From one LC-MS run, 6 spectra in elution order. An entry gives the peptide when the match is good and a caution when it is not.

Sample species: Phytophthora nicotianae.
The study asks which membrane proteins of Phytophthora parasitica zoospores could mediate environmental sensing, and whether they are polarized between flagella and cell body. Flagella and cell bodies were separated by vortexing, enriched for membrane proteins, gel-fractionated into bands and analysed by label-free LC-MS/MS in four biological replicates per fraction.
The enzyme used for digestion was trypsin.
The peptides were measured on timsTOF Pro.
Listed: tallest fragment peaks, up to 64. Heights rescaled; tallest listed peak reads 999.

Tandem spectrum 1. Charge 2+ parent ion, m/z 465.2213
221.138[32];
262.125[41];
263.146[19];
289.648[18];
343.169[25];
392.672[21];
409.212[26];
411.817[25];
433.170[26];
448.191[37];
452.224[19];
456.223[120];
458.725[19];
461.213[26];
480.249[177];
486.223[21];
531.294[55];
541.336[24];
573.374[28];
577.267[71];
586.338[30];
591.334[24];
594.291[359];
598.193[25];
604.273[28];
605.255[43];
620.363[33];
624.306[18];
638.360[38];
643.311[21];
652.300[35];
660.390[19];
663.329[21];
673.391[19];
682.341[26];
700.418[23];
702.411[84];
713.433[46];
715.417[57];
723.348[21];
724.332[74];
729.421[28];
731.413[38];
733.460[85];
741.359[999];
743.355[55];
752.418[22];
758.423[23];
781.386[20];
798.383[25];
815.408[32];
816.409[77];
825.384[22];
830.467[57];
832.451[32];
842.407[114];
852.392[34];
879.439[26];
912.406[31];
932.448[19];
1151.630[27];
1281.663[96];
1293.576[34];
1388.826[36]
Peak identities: 741.359 is y6, 594.291 is y5, 480.249 is y4, 456.223 is prec-H2O^2, 842.407 is y7, 724.332 is y6-NH3, 577.267 is y5-NH3, 433.170 is b4-NH3, 409.212 is y3, 825.384 is y7-NH3, 723.348 is y6-H2O
Interpretation: STFNAFDK (probable)
Calculated mass: 928.4290 Da
Cleavages seen: 5 of 7
Measured neutral mass: 928.428 Da
Residues the ladder does not order: F6-K8

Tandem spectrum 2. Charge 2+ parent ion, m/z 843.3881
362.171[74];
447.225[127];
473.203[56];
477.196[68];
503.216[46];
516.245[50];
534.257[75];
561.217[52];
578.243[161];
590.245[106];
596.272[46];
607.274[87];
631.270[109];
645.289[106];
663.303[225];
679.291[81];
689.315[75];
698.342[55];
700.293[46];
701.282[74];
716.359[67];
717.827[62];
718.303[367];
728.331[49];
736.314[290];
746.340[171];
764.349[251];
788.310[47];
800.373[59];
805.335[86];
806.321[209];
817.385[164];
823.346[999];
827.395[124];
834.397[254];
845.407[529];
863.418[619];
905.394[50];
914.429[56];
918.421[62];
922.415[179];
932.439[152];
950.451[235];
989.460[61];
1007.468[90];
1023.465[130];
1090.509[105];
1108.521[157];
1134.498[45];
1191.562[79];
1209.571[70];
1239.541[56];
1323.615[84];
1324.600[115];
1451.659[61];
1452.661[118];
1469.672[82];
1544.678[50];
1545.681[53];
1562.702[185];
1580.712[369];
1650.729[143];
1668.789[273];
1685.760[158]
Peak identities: 764.349 is b7, 663.303 is y5, 922.415 is b9, 746.340 is b7-H2O, 1685.760 is prec, 1023.465 is b10, 447.225 is b4, 645.289 is y5-H2O, 534.257 is y4, 1239.541 is y11, 516.245 is y4-H2O, 905.394 is y8-NH3, 1134.498 is b11-H2O
Interpretation: FAIDTTDGTTEETER (favoured)
Measured neutral mass: 1684.762 Da

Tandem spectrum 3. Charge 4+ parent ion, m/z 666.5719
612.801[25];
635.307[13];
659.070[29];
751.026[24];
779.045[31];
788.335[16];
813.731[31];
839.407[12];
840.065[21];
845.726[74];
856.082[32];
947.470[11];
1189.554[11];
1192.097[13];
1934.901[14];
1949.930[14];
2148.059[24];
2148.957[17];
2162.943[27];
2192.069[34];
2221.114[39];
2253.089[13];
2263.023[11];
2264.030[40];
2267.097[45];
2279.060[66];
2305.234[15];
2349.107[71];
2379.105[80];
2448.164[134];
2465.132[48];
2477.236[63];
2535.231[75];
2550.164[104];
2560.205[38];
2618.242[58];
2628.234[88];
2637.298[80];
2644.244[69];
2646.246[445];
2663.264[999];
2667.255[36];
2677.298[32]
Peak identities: none
Interpretation: unknown
Measured neutral mass: 2662.258 Da

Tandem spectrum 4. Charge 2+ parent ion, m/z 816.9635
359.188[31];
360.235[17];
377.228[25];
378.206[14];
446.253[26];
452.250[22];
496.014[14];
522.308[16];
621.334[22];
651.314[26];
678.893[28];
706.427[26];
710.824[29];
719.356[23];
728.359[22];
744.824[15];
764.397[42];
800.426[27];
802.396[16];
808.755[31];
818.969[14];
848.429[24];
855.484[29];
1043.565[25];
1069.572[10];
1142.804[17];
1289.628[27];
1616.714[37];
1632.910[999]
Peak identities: 855.484 is b7, 678.893 is y12^2, 1043.565 is y9, 452.250 is y4, 378.206 is b3
Interpretation: LYTLVQHVQVASFK (probable)
Calculated mass: 1631.9035 Da
Cleavages seen: 5 of 13
Measured neutral mass: 1631.912 Da
Residues the ladder does not order: L1-Y2, L4-V5, Q6-H7, V8-V10, A11-K14

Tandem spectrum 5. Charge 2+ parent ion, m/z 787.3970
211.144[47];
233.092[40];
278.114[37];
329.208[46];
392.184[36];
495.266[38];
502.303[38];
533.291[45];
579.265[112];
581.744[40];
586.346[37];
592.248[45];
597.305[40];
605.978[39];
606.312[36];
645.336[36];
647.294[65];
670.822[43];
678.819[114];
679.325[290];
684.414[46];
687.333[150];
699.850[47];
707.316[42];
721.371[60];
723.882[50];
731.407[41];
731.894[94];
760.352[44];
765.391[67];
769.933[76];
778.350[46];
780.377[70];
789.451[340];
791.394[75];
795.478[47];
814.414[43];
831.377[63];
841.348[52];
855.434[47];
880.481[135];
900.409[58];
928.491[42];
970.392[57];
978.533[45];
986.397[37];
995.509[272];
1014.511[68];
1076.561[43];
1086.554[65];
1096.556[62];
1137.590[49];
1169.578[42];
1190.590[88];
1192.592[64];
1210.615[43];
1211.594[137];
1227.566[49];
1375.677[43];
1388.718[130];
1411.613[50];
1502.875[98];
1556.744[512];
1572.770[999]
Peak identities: 995.509 is y8, 687.333 is y11^2, 880.481 is y7, 678.819 is y11-NH3^2, 1192.592 is y10-H2O, 1096.556 is y9, 1210.615 is y10
Interpretation: SLYNTDEYNTLIK (probable)
Calculated mass: 1572.7672 Da
Cleavages seen: 5 of 12
Measured neutral mass: 1572.779 Da
Residues the ladder does not order: S1-L2, E7-K13

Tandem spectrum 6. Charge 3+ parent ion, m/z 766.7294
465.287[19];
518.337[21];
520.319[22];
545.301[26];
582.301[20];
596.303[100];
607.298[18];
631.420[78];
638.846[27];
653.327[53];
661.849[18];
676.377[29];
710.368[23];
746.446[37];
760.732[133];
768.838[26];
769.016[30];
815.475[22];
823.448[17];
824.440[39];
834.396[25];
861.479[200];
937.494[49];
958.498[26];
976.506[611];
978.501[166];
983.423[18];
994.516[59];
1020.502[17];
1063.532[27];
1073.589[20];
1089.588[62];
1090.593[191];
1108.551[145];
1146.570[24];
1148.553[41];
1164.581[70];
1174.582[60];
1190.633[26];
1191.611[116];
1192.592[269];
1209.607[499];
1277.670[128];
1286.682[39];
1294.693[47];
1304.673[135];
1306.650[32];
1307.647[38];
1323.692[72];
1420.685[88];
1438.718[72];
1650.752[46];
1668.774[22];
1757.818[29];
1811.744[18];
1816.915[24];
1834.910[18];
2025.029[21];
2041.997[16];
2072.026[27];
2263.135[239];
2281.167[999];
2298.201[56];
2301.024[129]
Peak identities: none
Interpretation: no confident match
Measured neutral mass: 2297.166 Da